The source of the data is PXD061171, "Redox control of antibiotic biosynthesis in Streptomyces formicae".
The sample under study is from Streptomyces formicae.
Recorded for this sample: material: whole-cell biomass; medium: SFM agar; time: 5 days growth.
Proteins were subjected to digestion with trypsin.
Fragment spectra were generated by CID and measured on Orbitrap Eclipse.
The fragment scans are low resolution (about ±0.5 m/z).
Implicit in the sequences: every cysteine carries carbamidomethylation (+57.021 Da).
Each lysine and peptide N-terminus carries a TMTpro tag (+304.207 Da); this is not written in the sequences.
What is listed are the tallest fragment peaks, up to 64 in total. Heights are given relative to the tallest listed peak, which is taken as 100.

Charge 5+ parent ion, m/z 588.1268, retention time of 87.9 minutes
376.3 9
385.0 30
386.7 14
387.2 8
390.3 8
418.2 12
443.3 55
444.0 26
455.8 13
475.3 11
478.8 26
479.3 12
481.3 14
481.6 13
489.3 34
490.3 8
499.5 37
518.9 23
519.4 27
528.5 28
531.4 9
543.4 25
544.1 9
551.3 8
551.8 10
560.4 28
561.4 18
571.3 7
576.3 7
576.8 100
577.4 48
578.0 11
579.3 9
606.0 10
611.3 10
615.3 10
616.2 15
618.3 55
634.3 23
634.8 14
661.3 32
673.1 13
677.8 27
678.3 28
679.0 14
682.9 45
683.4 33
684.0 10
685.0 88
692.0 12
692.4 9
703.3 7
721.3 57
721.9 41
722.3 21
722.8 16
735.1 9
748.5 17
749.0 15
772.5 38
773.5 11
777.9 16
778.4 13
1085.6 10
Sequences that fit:
- LAPWLAEPTVISSDPGTHPDPK [0.99]
Chemical formula: C122[13C]14H212N28[15N]4O39 | Calculated mass: 2935.5941 Da | Matched intensity: 35% | Cleavages seen: 9 of 21 | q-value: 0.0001 | Organism: Streptomyces formicae | Precursor neutral mass: 2935.598 Da | Order taken from the database: P3-W4, P8-V10, S12-D14, P15-K22
Peak labels:
576.8 → y8^2+
685.0 → y17^3+
721.3 → y11^2+
618.3 → y15^3+
772.5 → b4
489.3 → b2
661.3 → y16^3+
748.5 → b11^2+
777.9 → y12^2+
418.2 → b1
773.5 → b4 isotope
1085.6 → b7
531.4 → y2-NH3
490.3 → b2 isotope
390.3 → a1